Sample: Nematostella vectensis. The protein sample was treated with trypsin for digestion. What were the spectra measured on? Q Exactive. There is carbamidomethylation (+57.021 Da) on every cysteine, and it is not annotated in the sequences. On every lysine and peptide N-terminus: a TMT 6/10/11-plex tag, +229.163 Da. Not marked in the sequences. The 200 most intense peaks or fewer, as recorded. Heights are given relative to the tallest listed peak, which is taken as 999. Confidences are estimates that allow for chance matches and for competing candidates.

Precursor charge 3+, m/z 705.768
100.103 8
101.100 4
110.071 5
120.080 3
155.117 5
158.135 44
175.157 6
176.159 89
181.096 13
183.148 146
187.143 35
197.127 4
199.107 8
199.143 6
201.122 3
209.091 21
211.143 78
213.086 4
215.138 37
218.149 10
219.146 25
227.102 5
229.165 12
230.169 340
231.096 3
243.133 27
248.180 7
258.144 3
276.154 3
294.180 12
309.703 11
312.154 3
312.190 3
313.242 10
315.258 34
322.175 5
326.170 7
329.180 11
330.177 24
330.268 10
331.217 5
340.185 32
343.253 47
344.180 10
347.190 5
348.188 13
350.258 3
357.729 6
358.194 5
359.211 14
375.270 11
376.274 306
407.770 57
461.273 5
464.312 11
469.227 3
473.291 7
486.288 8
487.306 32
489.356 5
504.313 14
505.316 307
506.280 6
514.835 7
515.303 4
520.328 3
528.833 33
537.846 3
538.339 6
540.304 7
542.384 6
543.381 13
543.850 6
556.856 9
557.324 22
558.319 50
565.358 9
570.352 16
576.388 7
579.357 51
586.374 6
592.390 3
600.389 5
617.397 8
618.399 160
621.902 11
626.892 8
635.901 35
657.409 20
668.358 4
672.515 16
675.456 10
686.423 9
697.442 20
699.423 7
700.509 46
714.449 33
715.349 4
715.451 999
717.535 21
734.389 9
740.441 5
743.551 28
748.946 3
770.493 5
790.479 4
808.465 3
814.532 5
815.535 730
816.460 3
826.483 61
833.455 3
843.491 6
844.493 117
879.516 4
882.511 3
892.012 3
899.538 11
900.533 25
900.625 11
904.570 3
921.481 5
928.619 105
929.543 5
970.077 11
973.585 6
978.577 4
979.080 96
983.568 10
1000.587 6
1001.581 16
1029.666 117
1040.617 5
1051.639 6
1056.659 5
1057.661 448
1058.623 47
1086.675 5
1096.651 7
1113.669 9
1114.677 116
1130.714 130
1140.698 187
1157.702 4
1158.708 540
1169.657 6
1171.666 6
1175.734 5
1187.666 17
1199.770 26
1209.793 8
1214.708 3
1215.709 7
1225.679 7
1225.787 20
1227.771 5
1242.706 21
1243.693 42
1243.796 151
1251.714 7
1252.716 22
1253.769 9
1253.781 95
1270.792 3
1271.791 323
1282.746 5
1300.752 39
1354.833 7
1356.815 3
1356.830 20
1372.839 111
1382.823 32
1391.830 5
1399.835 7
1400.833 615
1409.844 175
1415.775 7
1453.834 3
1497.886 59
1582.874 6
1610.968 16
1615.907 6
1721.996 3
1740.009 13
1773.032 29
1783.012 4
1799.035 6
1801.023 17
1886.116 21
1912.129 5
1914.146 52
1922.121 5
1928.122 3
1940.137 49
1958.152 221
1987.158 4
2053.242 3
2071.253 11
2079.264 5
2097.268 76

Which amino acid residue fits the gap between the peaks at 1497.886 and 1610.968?
Between the peaks lies a gap of 113.082, matching leucine or isoleucine (L/I), for which the residue mass is 113.084.

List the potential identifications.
{"IKDLETLEPLEK": "99%"}

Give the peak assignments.
- int PL-CO, 183.148
- int TL-CO, 187.143
- int TL-H2O, 197.127
- int EP-CO, 199.107
- int EP-H2O, 209.091
- int PL, 211.143
- int ET-H2O, 213.086
- int TL, 215.138
- int EP, 227.102
- whole tag, 230.169
- int ET, 231.096
- int LE, 243.133
- y3^2, 309.703
- a1, 315.258
- int LEP-H2O, 322.175
- int LET-H2O, 326.170
- int LEP, 340.185
- b1, 343.253
- int LET, 344.180
- y1, 376.274
- int EPLE, 469.227
- int KD, 473.291
- y2-H2O, 487.306
- y2, 505.316
- b5-H2O^2, 520.328
- int KDL, 586.374
- y3-H2O, 600.389
- y3, 618.399
- a2, 672.515
- y4-H2O, 697.442
- b2, 700.509
- y4, 715.451
- b9-H2O^2, 740.441
- b3, 815.535
- y5-H2O, 826.483
- y5, 844.493
- a4, 900.625
- b4, 928.619
- a5, 1029.666
- b5, 1057.661
- y7, 1058.623
- a6, 1130.714
- b6-H2O, 1140.698
- b6, 1158.708
- y8-H2O, 1169.657
- y8, 1187.666
- a7, 1243.796
- b7-H2O, 1253.781
- b7, 1271.791
- y9-H2O, 1282.746
- y9, 1300.752
- a8, 1372.839
- b8-H2O, 1382.823
- b8, 1400.833
- y10, 1415.775
- b9, 1497.886
- b10, 1610.968
- b11-H2O, 1721.996
- b11, 1740.009
- y11, 1773.032

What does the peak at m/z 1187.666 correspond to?
Peak at m/z 1187.666, assigned y8: the last 8 residues (ETLEPLEK), charge 1+.

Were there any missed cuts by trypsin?
Yes: after K2 (1 in all).